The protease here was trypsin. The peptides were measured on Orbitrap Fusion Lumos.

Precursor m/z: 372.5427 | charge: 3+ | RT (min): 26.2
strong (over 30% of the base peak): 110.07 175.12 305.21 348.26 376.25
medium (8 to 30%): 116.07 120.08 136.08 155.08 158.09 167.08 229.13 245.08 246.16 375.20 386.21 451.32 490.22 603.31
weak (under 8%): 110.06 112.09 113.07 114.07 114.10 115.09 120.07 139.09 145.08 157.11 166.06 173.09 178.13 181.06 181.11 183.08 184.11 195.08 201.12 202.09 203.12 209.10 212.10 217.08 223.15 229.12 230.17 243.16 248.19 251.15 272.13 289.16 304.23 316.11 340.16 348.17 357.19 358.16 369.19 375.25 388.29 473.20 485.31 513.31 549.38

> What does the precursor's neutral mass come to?
Result 1114.606 Da; calc: (m/z − 1.00728) × 3.

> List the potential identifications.
[TMTpro]-AHLDEAR
Confidence: 99%

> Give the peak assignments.
110.07 = imm. H, 376.25 = b1+, 175.12 = y1+, 305.21 = tag ion, 348.26 = a1+, 246.16 = y2+, 158.09 = y1-NH3+, 375.20 = y3+, 490.22 = y4+, 229.13 = y2-NH3+, 245.08 = int. DE, 603.31 = y5+, 217.08 = int. DE-CO, 229.12 = int. LD, 112.09 = imm. R-NH3, 223.15 = int. HL-CO, 251.15 = int. HL, 201.12 = int. LD-CO, 485.31 = a2+, 513.31 = b2+, 357.19 = y3-H2O+, 157.11 = y1-H2O+, 473.20 = y4-NH3+, 358.16 = int. LDE, 316.11 = int. DEA

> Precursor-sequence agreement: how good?
The error is +0.6 ppm, given a calculated m/z of 372.5425.

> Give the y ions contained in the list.
y1, y2, y3, y4 and y5.

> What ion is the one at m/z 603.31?
The signal at m/z 603.31 corresponds to y5+, namely the last 5 residues (LDEAR), charge 1+.